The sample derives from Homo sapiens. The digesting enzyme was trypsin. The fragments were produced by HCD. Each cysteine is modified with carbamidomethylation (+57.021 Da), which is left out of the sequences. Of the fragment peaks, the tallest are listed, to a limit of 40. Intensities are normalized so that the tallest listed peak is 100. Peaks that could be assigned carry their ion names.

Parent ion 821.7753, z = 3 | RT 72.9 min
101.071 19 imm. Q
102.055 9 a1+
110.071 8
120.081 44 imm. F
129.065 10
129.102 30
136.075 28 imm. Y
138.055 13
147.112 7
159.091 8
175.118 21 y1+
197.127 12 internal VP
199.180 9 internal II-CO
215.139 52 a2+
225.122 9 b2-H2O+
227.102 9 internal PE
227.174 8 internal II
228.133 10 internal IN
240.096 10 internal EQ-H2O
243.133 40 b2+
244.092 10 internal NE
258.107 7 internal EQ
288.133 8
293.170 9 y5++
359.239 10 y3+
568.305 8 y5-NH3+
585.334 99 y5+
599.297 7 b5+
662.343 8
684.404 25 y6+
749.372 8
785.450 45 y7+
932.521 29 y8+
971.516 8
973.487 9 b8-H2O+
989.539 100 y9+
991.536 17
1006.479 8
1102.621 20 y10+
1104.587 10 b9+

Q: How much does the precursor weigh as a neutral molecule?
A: Take the m/z, subtract 1.00728, multiply what remains by 3, and you get 2462.304 Da.

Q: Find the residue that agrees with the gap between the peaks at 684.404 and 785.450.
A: The spacing of 101.046 matches threonine (T), whose residue mass is 101.048.

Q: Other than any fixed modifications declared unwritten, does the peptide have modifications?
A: Nope.

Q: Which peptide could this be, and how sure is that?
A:
#1 EIINETKYLEQLGFTVPELAR: confident, 99%

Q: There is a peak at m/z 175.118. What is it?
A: m/z 175.118 = y1+; the last residue (R), charge 1+.

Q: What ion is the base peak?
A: For m/z 989.539, the assignment is y9+: the last 9 residues (GFTVPELAR), charge 1+.

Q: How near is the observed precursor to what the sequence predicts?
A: Referenced to the computed m/z of 821.7758, the error is -0.7 ppm.